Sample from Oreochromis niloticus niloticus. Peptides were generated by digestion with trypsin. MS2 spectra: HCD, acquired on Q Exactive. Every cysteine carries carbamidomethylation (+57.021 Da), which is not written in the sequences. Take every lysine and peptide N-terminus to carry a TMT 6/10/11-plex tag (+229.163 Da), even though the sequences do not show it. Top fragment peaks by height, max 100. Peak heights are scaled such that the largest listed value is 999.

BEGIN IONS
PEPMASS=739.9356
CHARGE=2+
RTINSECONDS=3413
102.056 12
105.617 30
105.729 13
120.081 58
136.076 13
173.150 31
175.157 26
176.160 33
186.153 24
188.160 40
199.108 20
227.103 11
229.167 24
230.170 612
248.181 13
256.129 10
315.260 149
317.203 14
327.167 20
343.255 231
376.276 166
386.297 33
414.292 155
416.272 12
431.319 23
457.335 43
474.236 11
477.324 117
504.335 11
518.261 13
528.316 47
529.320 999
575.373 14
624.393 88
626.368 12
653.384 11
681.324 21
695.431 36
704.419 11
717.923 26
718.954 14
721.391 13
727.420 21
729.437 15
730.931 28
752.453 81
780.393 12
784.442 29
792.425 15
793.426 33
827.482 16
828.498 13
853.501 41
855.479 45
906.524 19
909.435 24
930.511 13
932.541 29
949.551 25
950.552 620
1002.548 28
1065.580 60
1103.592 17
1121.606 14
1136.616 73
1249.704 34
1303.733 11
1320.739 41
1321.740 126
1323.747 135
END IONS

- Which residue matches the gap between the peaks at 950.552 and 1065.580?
  The gap is 115.028, which matches aspartate (D), residue mass 115.027.

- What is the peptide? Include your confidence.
    LADPTGAFTK (99%)

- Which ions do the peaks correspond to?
  376.276: y1 +K; 477.324: y2 +T; 624.393: y3 +F; 695.431: y4 +A; 752.453: y5 +G; 853.501: y6 +T; 950.552: y7 +P; 1065.580: y8 +D; 1136.616: y9 +A; 343.255: b1 +L; 414.292: b2 +A; 529.320: b3 +D; 626.368: b4 +P; 727.420: b5 +T; 784.442: b6 +G; 855.479: b7 +A; 1002.548: b8 +F; 1103.592: b9 +T; 932.541: y7-H2O; 315.260: a1; 386.297: a2; 827.482: a7; 730.931: precursor-H2O²⁺; 199.108: internal-PT; 256.129: internal-PTG; 327.167: internal-PTGA; 474.236: internal-PTGAF; 120.081: immonium F; 230.170: tag ion

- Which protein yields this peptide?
  Peroxiredoxin-5 (PRDX5, I3J024), residues 125 to 134.